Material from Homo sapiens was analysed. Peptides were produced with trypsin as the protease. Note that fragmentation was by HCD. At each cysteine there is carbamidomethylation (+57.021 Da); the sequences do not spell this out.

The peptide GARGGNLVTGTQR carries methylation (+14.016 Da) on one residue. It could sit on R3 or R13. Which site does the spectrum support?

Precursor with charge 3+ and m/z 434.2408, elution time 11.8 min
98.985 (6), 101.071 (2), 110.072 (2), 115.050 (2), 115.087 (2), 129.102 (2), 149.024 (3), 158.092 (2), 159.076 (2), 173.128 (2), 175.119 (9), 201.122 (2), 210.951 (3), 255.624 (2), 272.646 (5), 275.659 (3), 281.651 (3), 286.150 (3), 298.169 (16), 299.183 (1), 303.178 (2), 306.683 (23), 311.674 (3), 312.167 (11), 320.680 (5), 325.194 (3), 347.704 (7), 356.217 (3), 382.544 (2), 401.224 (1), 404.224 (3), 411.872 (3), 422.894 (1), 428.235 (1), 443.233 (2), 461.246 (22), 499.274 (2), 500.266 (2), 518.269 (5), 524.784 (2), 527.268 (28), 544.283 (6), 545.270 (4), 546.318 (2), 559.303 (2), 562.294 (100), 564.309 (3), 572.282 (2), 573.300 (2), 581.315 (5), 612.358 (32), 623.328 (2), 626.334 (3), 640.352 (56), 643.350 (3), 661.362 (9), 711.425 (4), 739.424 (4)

With the modification on R3 there is a fit to b6 at 527.268, y5 at 562.294 and b7 at 640.352; with it on R13 there is not. Localized to R3: GAR[Methyl]GGNLVTGTQR.

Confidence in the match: almost certain
Interpreted peaks:
175.12	y1
303.18	y2
404.22	y3
461.25	y4
562.29	y5
281.65	y5(2+)
661.36	y6
299.18	b3
527.27	b6
640.35	b7
320.68	b7(2+)
739.42	b8
158.09	y1-NH3
286.15	y2-NH3
443.23	y4-H2O
544.28	y5-H2O
545.27	y5-NH3
272.65	y5-H2O(2+)
643.35	y6-H2O
255.62	b6-NH3(2+)
623.33	b7-NH3
311.67	b7-H2O(2+)
312.17	b7-NH3(2+)
101.07	a2
499.27	a6
612.36	a7
711.43	a8
428.24	precursor-H2O(3+)
115.05	internal GG
159.08	internal TG
173.13	internal VT-CO
201.12	internal VT